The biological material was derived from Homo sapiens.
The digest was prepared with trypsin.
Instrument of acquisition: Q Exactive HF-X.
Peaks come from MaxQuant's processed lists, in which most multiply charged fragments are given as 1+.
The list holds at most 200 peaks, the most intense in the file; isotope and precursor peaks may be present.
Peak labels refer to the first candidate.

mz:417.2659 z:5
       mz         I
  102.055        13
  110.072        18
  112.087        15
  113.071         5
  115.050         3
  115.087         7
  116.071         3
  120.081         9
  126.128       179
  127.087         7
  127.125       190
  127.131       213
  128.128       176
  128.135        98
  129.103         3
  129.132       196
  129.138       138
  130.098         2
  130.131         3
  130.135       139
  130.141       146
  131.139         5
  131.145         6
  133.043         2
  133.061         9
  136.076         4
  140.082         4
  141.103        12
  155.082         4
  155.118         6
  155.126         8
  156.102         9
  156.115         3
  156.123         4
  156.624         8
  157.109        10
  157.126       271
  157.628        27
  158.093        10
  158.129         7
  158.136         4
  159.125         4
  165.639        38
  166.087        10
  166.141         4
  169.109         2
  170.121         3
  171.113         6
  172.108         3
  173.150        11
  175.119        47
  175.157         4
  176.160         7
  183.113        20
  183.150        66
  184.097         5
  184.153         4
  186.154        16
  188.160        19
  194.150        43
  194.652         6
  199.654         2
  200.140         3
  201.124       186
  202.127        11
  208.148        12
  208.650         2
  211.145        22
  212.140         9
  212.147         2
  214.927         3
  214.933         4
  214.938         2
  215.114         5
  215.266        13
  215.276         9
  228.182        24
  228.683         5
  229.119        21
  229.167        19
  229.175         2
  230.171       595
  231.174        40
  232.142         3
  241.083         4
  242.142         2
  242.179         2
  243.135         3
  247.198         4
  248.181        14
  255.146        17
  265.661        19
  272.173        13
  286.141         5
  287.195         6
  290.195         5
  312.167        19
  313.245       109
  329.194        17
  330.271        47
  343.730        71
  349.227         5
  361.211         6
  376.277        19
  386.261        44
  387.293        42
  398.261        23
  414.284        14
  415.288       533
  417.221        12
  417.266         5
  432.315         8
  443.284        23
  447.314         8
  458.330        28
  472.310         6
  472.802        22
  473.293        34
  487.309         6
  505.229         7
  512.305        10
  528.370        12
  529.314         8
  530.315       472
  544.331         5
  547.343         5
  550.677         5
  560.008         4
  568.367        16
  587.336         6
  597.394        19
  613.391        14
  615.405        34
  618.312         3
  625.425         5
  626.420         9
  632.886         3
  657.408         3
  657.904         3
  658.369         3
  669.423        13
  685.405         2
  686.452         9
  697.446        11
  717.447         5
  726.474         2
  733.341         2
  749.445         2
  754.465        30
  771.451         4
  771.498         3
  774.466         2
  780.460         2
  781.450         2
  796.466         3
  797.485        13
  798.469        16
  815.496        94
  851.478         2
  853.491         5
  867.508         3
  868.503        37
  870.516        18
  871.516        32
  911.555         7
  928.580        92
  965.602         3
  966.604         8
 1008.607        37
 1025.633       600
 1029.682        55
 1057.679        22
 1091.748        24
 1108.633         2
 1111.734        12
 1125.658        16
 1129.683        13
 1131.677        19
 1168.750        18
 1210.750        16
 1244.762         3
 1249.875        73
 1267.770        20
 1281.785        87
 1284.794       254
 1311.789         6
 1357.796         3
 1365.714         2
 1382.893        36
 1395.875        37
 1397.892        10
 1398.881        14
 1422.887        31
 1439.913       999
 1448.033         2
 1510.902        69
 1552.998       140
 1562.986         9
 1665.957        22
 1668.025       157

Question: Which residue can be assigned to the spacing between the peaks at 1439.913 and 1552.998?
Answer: With a residue mass of 113.084, leucine or isoleucine (L/I) matches the gap of 113.085.

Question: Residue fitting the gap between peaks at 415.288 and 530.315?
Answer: Peak-to-peak difference 115.027; matches aspartate (D), residue mass 115.027.

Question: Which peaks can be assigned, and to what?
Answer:
- 175.12: y1 +R
- 272.17: y2 +P
- 329.19: y3 +G
- 686.45: y4 +K[TMT6plex]
- 343.73: y4++
- 815.50: y5 +E
- 928.58: y6 +I
- 1025.63: y7 +P
- 1382.89: y8 +K[TMT6plex]
- 1439.91: y9 +G
- 1553.00: y10 +I
- 1668.03: y11 +D
- 415.29: b2 +GK[TMT6plex]
- 208.15: b2++
- 530.32: b3 +D
- 265.66: b3++
- 1057.68: b6 +IGK[TMT6plex]
- 157.11: y1-H2O
- 158.09: y1-NH3
- 255.15: y2-NH3
- 312.17: y3-NH3
- 669.42: y4-NH3
- 797.49: y5-H2O
- 798.47: y5-NH3
- 911.56: y6-NH3
- 1008.61: y7-NH3
- 1422.89: y9-NH3
- 398.26: b2-NH3
- 512.31: b3-H2O
- 387.29: a2
- 1029.68: a6
- 417.27: prec^5
- 127.09: int(GP-CO)
- 155.08: int(GP)
- 171.11: int(IG)
- 183.15: int(PI-CO)
- 201.12: int(DI-CO)
- 211.15: int(PI)
- 229.12: int(DI)
- 243.14: int(IE)
- 286.14: int(DIG)
- 473.29: int(K[TMT6plex]D)
- 487.31: int(EK[TMT6plex])
- 528.37: int(IGK[TMT6plex])
- 544.33: int(EK[TMT6plex]G)
- 625.43: int(IGK[TMT6plex]P)
- 697.45: int(K[TMT6plex]PIE)
- 754.47: int(PIEK[TMT6plex]G)
- 102.06: immonium E
- 112.09: immonium R-NH3
- 230.17: whole tag
- 126.13: reporter ion
- 127.13: reporter ion
- 127.13: reporter ion
- 128.13: reporter ion
- 128.14: reporter ion
- 129.13: reporter ion
- 129.14: reporter ion
- 130.13: reporter ion
- 130.14: reporter ion
- 130.14: reporter ion
- 131.14: reporter ion
- 131.15: reporter ion
- 184.15: int(PI-CO) 13C
- 202.13: int(DI-CO) 13C
- 208.65: b2++ 13C
- 212.15: int(PI) 13C
- 231.17: whole tag 13C

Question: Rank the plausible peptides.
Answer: GK[TMT6plex]DIGK[TMT6plex]PIEK[TMT6plex]GPR
Posterior probability: 0.99
Alternatives: n/a

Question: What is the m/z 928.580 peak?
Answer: m/z 928.580 is identified as y6, representing the last 6 residues (IEKGPR), charge 1+.